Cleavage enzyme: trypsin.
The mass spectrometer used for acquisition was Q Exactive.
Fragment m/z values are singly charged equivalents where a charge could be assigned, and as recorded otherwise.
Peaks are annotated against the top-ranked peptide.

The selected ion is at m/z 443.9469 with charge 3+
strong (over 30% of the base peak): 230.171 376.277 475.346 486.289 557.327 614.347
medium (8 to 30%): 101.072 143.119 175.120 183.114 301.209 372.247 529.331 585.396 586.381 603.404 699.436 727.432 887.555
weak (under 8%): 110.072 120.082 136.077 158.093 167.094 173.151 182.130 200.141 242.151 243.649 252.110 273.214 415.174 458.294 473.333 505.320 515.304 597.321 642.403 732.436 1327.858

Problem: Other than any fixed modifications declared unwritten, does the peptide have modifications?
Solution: Yes, report a TMT 6/10/11-plex tag on the N-terminus and a TMT 6/10/11-plex tag on K9.

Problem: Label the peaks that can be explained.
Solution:
- y1, 376.277
- y2, 475.346
- y3, 603.404
- b1, 301.209
- b2, 372.247
- b3, 486.289
- b4, 557.327
- b5, 614.347
- b6, 727.432
- y3-H2O, 585.396
- y3-NH3, 586.381
- b5-NH3, 597.321
- a1, 273.214
- a3, 458.294
- a4, 529.331
- a6, 699.436
- LQ internal, 242.151
- imm(Q), 101.072
- cleaved tag, 230.171

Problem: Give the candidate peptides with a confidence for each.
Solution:
- [TMT6plex]-AANAGLQVK[TMT6plex] | 0.99

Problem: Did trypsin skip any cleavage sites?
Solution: It has none.